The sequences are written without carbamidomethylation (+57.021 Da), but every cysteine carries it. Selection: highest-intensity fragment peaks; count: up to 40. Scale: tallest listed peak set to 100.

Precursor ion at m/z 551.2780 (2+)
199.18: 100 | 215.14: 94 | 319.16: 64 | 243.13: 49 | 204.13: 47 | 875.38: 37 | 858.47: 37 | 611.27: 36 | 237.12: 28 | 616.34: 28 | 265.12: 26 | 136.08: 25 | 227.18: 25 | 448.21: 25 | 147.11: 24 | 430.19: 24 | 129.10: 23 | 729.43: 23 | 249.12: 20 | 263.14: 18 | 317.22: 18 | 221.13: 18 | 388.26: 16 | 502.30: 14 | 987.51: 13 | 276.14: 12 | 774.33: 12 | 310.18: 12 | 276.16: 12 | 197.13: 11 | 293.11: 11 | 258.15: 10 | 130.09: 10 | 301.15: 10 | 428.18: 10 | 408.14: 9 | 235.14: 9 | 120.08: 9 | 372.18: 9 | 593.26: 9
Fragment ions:
  147.11 y1+
  204.13 y2+
  319.16 y3+
  448.21 y4+
  611.27 y5+
  774.33 y6+
  875.38 y7+
  227.18 b2+
  129.10 y1-H2O+
  130.09 y1-NH3+
  301.15 y3-H2O+
  430.19 y4-H2O+
  593.26 y5-H2O+
  199.18 a2+
  197.13 internal IT-H2O
  215.14 internal IT
  237.12 internal TY-CO
  265.12 internal TY
  293.11 internal YE
  408.14 internal YEN[Deamidated]
  428.18 internal TYY
  136.08 immonium Y
Suggested sequence: IITYYEN[Deamidated]GK
Confidence: 0.99
Modifications: deamidation on N7
Formula: C51H76N10O17
Calculated mass: 1100.5390 Da
Explained intensity: 67%
Bonds covered: 7 of 8
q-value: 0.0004
Stretches of unproven order: none

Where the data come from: This sample is of Fusobacterium nucleatum subsp. nucleatum ATCC 23726 origin. Experimental condition: strain: ATCC 23726; material: cells; genome: NZ_CP028109.1. Protein digestion was performed with trypsin. The mass spectrometer used was Orbitrap Fusion, with HCD as the fragmentation method.